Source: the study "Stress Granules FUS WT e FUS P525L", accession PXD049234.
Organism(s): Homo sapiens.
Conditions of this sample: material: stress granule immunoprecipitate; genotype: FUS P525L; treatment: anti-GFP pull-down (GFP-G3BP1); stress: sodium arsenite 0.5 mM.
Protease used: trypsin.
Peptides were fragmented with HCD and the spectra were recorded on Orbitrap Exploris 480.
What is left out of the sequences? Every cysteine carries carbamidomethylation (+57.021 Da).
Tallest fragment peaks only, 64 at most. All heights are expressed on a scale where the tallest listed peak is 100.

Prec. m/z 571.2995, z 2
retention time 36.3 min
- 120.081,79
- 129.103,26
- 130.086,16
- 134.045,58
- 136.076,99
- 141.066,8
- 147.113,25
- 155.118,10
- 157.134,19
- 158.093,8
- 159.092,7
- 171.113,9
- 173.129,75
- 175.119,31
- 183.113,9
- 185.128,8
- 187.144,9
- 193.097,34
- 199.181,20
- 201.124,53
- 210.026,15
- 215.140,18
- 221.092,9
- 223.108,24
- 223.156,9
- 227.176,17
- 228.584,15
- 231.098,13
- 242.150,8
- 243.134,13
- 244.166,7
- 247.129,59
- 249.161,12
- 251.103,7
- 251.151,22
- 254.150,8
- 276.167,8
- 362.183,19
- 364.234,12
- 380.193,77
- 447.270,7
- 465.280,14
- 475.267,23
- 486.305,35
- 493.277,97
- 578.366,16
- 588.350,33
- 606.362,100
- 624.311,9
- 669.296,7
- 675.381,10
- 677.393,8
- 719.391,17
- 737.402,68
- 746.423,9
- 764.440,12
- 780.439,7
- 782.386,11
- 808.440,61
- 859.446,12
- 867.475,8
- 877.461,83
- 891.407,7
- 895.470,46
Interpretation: ELHLLMASLD, 99%
Theoretical neutral mass: 1140.5849 Da
Share of listed intensity explained: 62%
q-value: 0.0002
Species: Homo sapiens
Neutral mass: 1140.584 Da
Order not shown by the fragments: E1-L2
Ion assignments:
- 120.081,79 unknown
- 129.103,26 unknown
- 130.086,16 unknown
- 134.045,58 y1
- 136.076,99 unknown
- 141.066,8 unknown
- 147.113,25 unknown
- 155.118,10 unknown
- 157.134,19 unknown
- 158.093,8 unknown
- 159.092,7 unknown
- 171.113,9 unknown
- 173.129,75 int SL-CO
- 175.119,31 unknown
- 183.113,9 int SL-H2O
- 185.128,8 unknown
- 187.144,9 unknown
- 193.097,34 unknown
- 199.181,20 int LL-CO
- 201.124,53 int SL
- 210.026,15 unknown
- 215.140,18 a2
- 221.092,9 unknown
- 223.108,24 unknown
- 223.156,9 int LH-CO
- 227.176,17 int LL
- 228.584,15 unknown
- 231.098,13 unknown
- 242.150,8 unknown
- 243.134,13 b2
- 244.166,7 unknown
- 247.129,59 y2
- 249.161,12 unknown
- 251.103,7 unknown
- 251.151,22 int LH
- 254.150,8 unknown
- 276.167,8 unknown
- 362.183,19 b3-H2O
- 364.234,12 int LHL
- 380.193,77 b3
- 447.270,7 unknown
- 465.280,14 a4
- 475.267,23 b4-H2O
- 486.305,35 unknown
- 493.277,97 b4
- 578.366,16 a5
- 588.350,33 b5-H2O
- 606.362,100 b5
- 624.311,9 unknown
- 669.296,7 unknown
- 675.381,10 unknown
- 677.393,8 unknown
- 719.391,17 b6-H2O
- 737.402,68 b6
- 746.423,9 unknown
- 764.440,12 unknown
- 780.439,7 a7
- 782.386,11 unknown
- 808.440,61 b7
- 859.446,12 unknown
- 867.475,8 a8
- 877.461,83 b8-H2O
- 891.407,7 unknown
- 895.470,46 b8